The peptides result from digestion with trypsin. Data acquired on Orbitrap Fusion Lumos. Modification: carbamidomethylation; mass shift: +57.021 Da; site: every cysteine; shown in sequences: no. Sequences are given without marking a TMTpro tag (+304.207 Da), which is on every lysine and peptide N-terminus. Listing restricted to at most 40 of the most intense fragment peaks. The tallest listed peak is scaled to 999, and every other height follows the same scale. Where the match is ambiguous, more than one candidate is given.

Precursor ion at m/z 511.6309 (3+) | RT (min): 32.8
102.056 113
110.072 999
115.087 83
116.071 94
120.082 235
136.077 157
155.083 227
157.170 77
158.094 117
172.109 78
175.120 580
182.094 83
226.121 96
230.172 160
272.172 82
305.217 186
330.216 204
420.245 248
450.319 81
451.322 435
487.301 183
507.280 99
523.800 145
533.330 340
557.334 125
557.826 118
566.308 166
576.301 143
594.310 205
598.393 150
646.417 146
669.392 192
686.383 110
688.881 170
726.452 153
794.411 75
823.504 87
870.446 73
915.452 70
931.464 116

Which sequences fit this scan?
DLLREDLAQR
Estimated probability: 99%
Close rivals: nothing close

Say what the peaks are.
175.12 is y1; 487.30 is y4; 557.33 is y9++; 420.25 is b1; 533.33 is b2; 646.42 is b3; 523.80 is b6++; 158.09 is y1-NH3; 870.45 is y7-NH3; 102.06 is immonium E; 305.22 is whole tag

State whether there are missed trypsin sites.
1 missed: after R4.

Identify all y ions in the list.
y1, y4 and y9.

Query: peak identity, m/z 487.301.
m/z 487.301 = y4; the last 4 residues (LAQR), charge 1+.

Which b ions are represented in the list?
b1, b2, b3 and b6.